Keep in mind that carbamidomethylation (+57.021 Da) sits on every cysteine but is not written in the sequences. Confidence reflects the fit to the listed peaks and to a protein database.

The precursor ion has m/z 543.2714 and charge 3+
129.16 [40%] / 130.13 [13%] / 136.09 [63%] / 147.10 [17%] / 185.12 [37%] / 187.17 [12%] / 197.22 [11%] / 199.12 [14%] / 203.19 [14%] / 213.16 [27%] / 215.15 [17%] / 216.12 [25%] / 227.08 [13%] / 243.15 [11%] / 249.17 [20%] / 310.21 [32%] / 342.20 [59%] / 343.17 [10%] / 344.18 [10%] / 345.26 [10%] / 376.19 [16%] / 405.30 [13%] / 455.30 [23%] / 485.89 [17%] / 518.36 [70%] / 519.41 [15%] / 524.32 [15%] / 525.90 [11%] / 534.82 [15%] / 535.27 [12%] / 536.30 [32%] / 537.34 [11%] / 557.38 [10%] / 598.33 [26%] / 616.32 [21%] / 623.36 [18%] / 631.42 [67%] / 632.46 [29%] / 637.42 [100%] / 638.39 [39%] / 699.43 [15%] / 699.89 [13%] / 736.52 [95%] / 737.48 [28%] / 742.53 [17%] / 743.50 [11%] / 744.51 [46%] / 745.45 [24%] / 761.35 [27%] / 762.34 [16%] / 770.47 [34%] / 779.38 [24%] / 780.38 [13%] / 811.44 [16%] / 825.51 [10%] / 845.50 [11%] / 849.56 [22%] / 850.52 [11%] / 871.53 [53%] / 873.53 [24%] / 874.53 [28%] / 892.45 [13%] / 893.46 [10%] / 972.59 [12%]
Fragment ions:
129.16  y1-H2O
136.09  imm Y
147.10  y1
187.17  b3^2
227.08  b2-H2O
405.30  y3-NH3
518.36  y4-H2O
519.41  y4-H2O M+1
536.30  y4
537.34  y4 M+1
598.33  b5-H2O
616.32  b5
637.42  y5
638.39  y5 M+1
736.52  y6
737.48  y6 M+1
779.38  b6
780.38  b6 M+1
849.56  y7
850.52  y7 M+1
892.45  b7
Interpretation: EDKNEYLVTNQFK 0.99
PTMs: none | Chemical formula: C72H110N18O25 | Intensity explained: 43% | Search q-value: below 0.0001 | Source protein: type I site-specific deoxyribonuclease (Nmar_0608, A9A375) | Observed mass: 1626.792 Da | Residues whose order the peaks leave open: E1-K3, N4-E5, N10-F12

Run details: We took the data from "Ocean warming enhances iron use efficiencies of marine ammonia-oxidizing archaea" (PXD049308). The sample originates from Nitrosopumilus maritimus SCM1. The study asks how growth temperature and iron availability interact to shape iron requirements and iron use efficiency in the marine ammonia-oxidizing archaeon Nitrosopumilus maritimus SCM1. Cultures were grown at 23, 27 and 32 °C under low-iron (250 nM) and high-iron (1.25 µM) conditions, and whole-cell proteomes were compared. Mid-exponential cells; proteins extracted by modified bead-beating method, trypsin digested; LC-MS/MS on Dionex nanoLC coupled to Thermo Orbitrap Fusion. Experimental condition: strain: SCM1; material: whole cells; medium: trace metal clean medium with 1 mM ammonia. Peptides were produced with trypsin as the protease. Spectra were acquired on Orbitrap Fusion. MS2 resolution: low (0.5 m/z tolerance).